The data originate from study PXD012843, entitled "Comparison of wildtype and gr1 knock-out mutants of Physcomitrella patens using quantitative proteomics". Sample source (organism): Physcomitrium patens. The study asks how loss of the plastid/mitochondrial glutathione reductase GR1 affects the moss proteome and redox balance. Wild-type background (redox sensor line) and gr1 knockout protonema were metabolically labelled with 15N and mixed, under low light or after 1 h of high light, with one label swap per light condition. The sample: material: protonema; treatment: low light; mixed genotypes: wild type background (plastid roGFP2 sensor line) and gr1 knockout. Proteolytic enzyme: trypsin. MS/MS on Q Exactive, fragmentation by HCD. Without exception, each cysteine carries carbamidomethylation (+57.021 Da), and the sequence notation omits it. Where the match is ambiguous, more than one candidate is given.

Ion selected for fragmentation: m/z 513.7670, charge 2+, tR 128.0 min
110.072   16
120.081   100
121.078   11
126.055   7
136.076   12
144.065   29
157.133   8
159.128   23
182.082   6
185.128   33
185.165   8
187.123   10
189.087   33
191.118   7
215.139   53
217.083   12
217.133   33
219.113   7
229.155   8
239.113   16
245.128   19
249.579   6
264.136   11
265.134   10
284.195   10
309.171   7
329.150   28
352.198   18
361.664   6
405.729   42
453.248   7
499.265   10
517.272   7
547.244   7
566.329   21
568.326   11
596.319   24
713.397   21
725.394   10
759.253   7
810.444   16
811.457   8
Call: DTPFLTHPV
Reliability: 99%
PTMs: none
Chemical formula: C48H71N11O14
Precursor mass error: +1.2 ppm
Bond coverage: 6 of 8
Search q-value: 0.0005
Source protein: Glycine cleavage system P protein (LOC112293875, A9RLL8)
Residues: 536-544
Ions assigned:
110.072	Imm-H
120.081	Imm-F
189.087	a_2
215.139	y_2
217.083	b_2
217.133	internal-PF-CO
239.113	internal-TH
245.128	internal-PF
352.198	y_3
405.729	y_7²⁺
453.248	y_4
499.265	internal-FLTH
566.329	y_5
596.319	internal-PFLTH
713.397	y_6
810.444	y_7